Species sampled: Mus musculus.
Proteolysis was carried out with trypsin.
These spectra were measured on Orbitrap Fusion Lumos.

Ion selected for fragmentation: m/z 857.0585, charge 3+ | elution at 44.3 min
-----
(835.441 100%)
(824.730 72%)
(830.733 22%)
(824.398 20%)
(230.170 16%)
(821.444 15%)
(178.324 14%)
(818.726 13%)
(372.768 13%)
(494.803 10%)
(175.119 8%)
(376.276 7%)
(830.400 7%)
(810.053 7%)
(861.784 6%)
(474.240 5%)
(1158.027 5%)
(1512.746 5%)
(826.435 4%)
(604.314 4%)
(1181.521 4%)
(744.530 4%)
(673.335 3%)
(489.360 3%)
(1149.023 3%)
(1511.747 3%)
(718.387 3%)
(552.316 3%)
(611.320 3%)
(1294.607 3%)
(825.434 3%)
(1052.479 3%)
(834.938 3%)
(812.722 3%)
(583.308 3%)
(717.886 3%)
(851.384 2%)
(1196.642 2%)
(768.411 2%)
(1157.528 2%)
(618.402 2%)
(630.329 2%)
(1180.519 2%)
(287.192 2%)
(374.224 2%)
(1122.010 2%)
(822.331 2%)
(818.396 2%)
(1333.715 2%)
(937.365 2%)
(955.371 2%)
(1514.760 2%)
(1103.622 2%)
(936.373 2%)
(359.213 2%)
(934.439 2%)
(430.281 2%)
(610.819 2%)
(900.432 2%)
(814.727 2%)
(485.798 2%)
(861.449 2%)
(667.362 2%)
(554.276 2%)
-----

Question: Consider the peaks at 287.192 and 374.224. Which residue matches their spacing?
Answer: They sit 87.032 apart, and that matches serine (S) (residue mass 87.032).

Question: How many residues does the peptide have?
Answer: The peptide is 18 residues long.

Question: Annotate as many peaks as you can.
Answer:
| m/z | ion |
|---|---|
| 175.119 | y1 |
| 744.530 | y4 |
| 372.768 | y4(2+) |
| 430.281 | y5(2+) |
| 494.803 | y6(2+) |
| 1103.622 | y7 |
| 552.316 | y7(2+) |
| 1333.715 | y9 |
| 667.362 | y9(2+) |
| 717.886 | y10(2+) |
| 768.411 | y11(2+) |
| 825.434 | y12(2+) |
| 287.192 | b1 |
| 374.224 | b2 |
| 604.314 | b4 |
| 485.798 | y6-H2O(2+) |
| 934.439 | y14-H3PO4(2+) |
| 673.335 | b5-H3PO4 |
| 822.331 | b6-H3PO4 |
| 936.373 | b7-H3PO4 |
| 824.398 | p-H3PO4(3+) |
| 851.384 | p-NH3(3+) |
| 230.170 | whole tag |
| 718.387 | y10(2+) iso1 |

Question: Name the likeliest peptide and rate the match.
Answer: (tmt)-GSTES(ph)C(mmts)NTTTEDEDLK(tmt)VR
Assignment confidence: 98%

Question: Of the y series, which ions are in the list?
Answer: y1, y4, y5, y6, y7, y9, y10, y11 and y12.

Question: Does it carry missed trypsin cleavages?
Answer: The missed-cleavage count is 1, with no cut after K16.

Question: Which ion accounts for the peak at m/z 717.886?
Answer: The identity of the m/z 717.886 peak is y10(2+): the last 10 residues (TTEDEDLKVR), charge 2+.